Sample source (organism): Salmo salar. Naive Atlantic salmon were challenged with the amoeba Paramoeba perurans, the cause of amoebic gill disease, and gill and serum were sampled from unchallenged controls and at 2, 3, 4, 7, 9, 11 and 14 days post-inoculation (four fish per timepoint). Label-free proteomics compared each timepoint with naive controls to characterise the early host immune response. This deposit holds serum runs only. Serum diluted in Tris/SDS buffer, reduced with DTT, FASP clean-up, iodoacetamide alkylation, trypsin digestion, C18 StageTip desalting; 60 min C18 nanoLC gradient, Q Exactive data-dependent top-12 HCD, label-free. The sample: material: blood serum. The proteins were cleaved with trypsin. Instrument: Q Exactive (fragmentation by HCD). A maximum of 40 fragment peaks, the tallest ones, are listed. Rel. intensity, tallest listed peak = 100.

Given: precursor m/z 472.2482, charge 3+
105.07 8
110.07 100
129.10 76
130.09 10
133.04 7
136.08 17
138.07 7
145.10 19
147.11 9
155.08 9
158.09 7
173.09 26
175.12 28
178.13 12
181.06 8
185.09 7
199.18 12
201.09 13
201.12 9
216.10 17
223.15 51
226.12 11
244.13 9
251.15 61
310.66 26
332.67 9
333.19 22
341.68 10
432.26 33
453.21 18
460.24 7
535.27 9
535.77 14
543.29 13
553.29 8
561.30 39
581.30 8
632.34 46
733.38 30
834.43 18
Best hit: HLSDKTTAEVTGR (99%)
Modifications: none
Elemental formula: C58H99N19O22
Calculated monoisotopic mass: 1413.7212 Da
Backbone bonds with an ion: 9 of 12
Protein match: Cystein proteinase inhibitor protein salarin (salarin, Q70SU8)
Precursor neutral mass: 1413.723 Da
Cleavage: one end was not made by the enzyme
Fragment ions: H immonium 110.07 | internal TA-CO 145.10 | internal TA-H2O 155.08 | y(1)-NH3 158.09 | internal TA 173.09 | y(1) 175.12 | internal AE 201.09 | internal LS 201.12 | a(2) 223.15 | internal DK 244.13 | b(2) 251.15 | b(6)-H2O++ 332.67 | y(3) 333.19 | b(6)++ 341.68 | y(4) 432.26 | b(4) 453.21 | y(5)-H2O 543.29 | y(5) 561.30 | b(5) 581.30 | y(6) 632.34 | y(7) 733.38 | y(8) 834.43